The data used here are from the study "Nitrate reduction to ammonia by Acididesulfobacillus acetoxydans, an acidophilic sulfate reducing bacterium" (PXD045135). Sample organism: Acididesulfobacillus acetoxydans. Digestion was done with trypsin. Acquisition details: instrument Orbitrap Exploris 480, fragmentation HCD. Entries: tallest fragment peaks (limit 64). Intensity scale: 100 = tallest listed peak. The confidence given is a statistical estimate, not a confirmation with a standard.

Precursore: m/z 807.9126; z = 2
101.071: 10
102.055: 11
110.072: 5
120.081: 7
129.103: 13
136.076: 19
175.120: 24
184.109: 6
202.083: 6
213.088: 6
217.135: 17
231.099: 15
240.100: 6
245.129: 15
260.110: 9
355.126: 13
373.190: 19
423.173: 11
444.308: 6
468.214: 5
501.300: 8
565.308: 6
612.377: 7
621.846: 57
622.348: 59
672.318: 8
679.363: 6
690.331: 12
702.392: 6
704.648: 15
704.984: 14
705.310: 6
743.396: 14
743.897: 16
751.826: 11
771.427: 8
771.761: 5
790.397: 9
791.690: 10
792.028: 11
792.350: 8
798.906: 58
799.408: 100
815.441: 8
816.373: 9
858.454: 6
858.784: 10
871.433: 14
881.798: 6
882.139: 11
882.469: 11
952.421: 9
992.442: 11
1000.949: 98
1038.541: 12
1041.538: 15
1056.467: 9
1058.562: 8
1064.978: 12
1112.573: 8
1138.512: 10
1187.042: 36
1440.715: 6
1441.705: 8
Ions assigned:
175.120	y1 +R
444.308	y3 +LR
702.392	y5 +EE
1058.562	y9
565.308	y10^2 +A
621.846	y11^2 +L
679.363	y12^2 +D
743.396	y13^2 +Q
1440.715	b13
871.433	y7-NH3
1041.538	y9-NH3
1112.573	y10-NH3
240.100	b2-H2O
355.126	b3-H2O
468.214	b4-H2O
102.055	a1
798.906	precursor-H2O^2
799.408	precursor-NH3^2
101.071	imm Q
622.348	y11^2 M+1
743.897	y13^2 M+1
Leading candidate: EQDLAGLGEEELRR (prob. 99%)
Formula: C66H111N21O26
Mass error: +6.0 ppm
Intensity explained: 45%
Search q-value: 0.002
Residues the ladder does not order: G6-E9, L12-R13